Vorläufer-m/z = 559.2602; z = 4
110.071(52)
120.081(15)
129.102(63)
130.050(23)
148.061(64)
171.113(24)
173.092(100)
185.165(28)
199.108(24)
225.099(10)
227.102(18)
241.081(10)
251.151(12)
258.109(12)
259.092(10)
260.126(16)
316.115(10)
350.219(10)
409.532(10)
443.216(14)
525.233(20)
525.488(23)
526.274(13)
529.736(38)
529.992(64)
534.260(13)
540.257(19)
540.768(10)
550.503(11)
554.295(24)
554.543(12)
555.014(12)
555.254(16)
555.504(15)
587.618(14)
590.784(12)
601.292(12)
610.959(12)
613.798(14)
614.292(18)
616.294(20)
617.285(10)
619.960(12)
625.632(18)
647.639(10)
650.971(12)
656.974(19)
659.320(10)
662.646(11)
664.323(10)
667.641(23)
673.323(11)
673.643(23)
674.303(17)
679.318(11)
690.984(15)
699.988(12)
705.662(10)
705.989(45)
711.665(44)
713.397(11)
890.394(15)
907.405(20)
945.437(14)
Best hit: TPEQEKDKSHFTDKETGQE (prob. 90%)
Molecular formula: C93H144N26O38; Error: -0.8 ppm; Explained intensity: 31%; Bond coverage: 5 of 18; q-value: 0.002; Taxon: Homo sapiens; Neutral mass: 2233.012 Da
Interpreted peaks: 148.06 y1+; 110.07 Imm-H; 711.67 y18+++; 199.11 b2+; 171.11 a2+; 130.05 y1-H2O+; 907.41 y8+; 674.30 y6-NH3+; 120.08 Imm-F; 443.22 b11+++; 945.44 y16-NH3++; 258.11 y2-H2O+; 555.01 p-NH3++++; 590.78 b10++; 679.32 y17+++; 673.32 y6-H2O+; 259.09 y2-NH3+; 664.32 b11++; 316.12 y3-NH3+

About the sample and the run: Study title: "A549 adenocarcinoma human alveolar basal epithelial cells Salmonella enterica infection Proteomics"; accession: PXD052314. The study's record names Escherichia coli and Homo sapiens. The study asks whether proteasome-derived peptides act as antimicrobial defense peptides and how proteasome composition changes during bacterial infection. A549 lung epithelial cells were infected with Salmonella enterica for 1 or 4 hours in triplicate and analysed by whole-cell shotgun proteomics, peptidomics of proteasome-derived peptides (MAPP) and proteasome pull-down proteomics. Recorded for this sample: strain: A549; material: cells. Undigested sample; no protease applied. MS2 spectra: HCD, acquired on Orbitrap Exploris 480.